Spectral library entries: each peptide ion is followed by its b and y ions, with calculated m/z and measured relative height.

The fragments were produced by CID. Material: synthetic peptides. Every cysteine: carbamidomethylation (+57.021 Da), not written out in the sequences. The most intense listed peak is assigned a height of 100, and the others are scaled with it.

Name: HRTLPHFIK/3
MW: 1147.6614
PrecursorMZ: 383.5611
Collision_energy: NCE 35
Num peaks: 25
147.113 13 y1
198.111 4 b3++
204.136 1 y3++
254.653 10 b4++
260.197 3 y2
272.666 1 y4++
294.167 2 b2
303.180 9 b5++
321.192 20 y5++
371.709 51 b6++
377.734 50 y6++
395.215 2 b3
407.265 11 y3
428.258 4 y7++
445.243 100 b7++
501.785 57 b8++
506.309 4 y8++
508.299 17 b4
544.324 7 y4
605.352 1 b5
641.377 10 y5
742.411 4 b6
754.461 1 y6
855.509 1 y7
889.479 1 b7

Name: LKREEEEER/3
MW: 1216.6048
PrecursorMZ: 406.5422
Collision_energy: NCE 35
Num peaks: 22
175.119 15 y1
199.647 1 b3++
217.106 1 y3++
242.186 4 b2
264.169 6 b4++
304.162 33 y2
328.690 100 b5++
346.148 2 y5++
393.211 9 b6++
398.287 15 b3
433.204 21 y3
457.733 14 b7++
488.720 81 y7++
522.254 13 b8++
527.330 4 b4
552.768 75 y8++
562.247 12 y4
656.373 5 b5
691.289 3 y5
785.415 1 b6
820.332 1 y6
914.458 1 b7

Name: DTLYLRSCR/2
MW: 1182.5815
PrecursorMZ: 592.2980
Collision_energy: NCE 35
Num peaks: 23
175.119 1 y1
217.082 1 b2
289.645 1 y4++
330.166 2 b3
335.150 1 y2
346.187 1 y5++
381.711 1 b6++
422.182 4 y3
425.227 1 b7++
427.719 2 y6++
484.261 4 y7++
493.229 2 b4
505.242 1 b8++
534.785 100 y8++
578.283 2 y4
606.313 1 b5
691.367 1 y5
762.414 2 b6
849.446 1 b7
854.430 1 y6
967.514 1 y7
1009.477 3 b8
1068.562 1 y8

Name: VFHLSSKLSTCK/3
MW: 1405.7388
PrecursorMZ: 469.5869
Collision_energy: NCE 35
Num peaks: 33
147.113 1 y1
247.144 7 b2
248.115 1 y4++
249.147 1 b4++
304.657 5 y5++
307.143 1 y2
336.179 1 b6++
368.705 1 y6++
384.203 12 b3
400.227 6 b7++
408.191 6 y3
412.221 2 y7++
455.737 12 y8++
456.769 13 b8++
495.223 18 y4
497.287 5 b4
500.285 1 b9++
512.279 24 y9++
550.809 1 b10++
580.808 100 y10++
584.319 2 b5
608.307 14 y5
630.824 6 b11++
654.342 25 y11++
671.351 3 b6
736.402 1 y6
799.446 5 b7
823.434 1 y7
910.466 3 y8
912.530 1 b8
999.562 1 b9
1023.550 1 y9
1160.609 1 y10